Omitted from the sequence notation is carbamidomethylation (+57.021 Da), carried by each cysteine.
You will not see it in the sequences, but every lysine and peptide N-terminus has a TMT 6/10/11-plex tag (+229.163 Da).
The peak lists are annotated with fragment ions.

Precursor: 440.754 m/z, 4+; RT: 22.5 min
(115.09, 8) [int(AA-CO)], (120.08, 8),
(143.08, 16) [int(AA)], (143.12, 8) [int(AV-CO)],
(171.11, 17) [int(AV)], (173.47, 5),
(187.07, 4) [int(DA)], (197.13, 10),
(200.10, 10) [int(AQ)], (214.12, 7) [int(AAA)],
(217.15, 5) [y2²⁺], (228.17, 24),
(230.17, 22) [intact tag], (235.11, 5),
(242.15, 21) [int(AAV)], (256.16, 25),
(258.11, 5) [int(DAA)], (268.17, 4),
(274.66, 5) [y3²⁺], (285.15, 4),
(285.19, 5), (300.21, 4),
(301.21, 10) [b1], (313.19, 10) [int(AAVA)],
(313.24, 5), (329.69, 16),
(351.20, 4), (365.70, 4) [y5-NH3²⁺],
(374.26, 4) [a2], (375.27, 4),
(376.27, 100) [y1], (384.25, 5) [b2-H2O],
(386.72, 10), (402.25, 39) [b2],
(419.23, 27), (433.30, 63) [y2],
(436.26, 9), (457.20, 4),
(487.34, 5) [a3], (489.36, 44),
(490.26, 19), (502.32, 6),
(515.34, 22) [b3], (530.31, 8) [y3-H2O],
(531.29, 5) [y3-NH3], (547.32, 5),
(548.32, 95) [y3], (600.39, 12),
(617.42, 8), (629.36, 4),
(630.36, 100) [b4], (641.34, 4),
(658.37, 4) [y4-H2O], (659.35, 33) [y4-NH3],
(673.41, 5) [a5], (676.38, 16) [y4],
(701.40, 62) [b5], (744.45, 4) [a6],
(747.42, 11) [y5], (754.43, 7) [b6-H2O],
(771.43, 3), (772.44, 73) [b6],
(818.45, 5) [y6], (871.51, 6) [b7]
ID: ATLDAAVAAAQN[Deamidated]GK [very strong]
Modifications: deamidation on N12
Explained intensity: 75%
Bond coverage: 13 of 13
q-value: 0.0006
Protein: Phosphoglycerate kinase (CTHT_0037370, G0S7X8)
Location: 354-367
Protein's organism: Chaetomium thermophilum
Neutral mass: 1758.987 Da
Order not fixed by the main ion series: none

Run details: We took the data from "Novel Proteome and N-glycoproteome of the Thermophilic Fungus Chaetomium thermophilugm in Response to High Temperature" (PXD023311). The sample originates from Thermochaetoides thermophila. Sample details: strain: CGMCC 3.17990; material: mycelium; medium: CCM medium; time: 3 days growth; temperature: 30, 50 and 55 °C mixed in one TMT set; fraction: 17. Digestion: trypsin. MS2 spectra: HCD, acquired on Q Exactive Plus.